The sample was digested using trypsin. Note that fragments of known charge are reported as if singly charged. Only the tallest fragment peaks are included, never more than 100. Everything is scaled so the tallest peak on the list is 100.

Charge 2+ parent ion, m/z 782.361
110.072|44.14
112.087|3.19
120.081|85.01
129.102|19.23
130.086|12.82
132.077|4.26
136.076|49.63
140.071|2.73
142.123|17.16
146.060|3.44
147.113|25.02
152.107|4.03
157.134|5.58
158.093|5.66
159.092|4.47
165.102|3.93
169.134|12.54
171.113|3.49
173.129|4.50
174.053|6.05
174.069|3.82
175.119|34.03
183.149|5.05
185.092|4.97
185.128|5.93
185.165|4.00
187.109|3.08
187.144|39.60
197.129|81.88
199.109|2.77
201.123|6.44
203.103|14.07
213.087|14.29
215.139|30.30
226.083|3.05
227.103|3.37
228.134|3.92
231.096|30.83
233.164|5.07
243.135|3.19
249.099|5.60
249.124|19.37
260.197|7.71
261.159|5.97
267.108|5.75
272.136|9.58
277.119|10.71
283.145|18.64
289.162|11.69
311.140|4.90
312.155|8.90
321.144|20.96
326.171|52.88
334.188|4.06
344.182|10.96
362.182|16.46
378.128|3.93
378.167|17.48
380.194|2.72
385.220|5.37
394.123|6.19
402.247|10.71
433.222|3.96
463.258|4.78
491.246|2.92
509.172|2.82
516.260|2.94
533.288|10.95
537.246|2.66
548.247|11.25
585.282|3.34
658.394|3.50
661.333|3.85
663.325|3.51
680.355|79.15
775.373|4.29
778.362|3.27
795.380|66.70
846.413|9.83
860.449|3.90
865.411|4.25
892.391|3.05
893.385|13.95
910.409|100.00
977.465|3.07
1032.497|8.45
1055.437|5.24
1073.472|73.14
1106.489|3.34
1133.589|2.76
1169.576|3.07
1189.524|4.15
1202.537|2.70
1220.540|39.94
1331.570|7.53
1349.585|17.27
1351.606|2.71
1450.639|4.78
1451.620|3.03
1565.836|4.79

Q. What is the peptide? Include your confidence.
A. ITEFYN[Deamidated]DFMLNR
Chance of being right: 99%
Other possibilities: none

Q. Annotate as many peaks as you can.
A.
- 175.119: y1
- 289.162: y2
- 402.247: y3
- 533.288: y4
- 680.355: y5
- 795.380: y6
- 910.409: y7
- 1073.472: y8
- 537.246: y8++
- 1220.540: y9
- 1349.585: y10
- 1450.639: y11
- 215.139: b2
- 344.182: b3
- 491.246: b4
- 158.093: y1-NH3
- 272.136: y2-NH3
- 385.220: y3-NH3
- 516.260: y4-NH3
- 663.325: y5-NH3
- 778.362: y6-NH3
- 892.391: y7-H2O
- 893.385: y7-NH3
- 1202.537: y9-H2O
- 1331.570: y10-H2O
- 197.129: b2-H2O
- 326.171: b3-H2O
- 187.144: a2
- 463.258: a4
- 203.103: int(TE-CO)
- 213.087: int(TE-H2O)
- 228.134: int(LN)
- 231.096: int(TE)
- 249.124: int(EF-CO)
- 277.119: int(EF)
- 283.145: int(FY-CO)
- 311.140: int(FY)
- 378.128: int(N[Deamidated]DF)
- 378.167: int(TEF)
- 394.123: int(YN[Deamidated]D)
- 509.172: int(N[Deamidated]DFM)
- 112.087: immonium R-NH3
- 120.081: immonium F
- 136.076: immonium Y

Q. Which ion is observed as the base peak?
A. Peak m/z 910.409 -> y7: the last 7 residues (NDFMLNR), charge 1+.

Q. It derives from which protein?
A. SFRICE_023375 (SFRICE_023375, A0A2H1V761, Spodoptera frugiperda), residues 198 to 209; it is shared, with other genes numbering 1.

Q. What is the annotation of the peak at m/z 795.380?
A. m/z 795.380 corresponds to y6, i.e. the last 6 residues (DFMLNR), charge 1+.

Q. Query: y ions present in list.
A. y1, y2, y3, y4, y5, y6, y7, y8, y9, y10 and y11.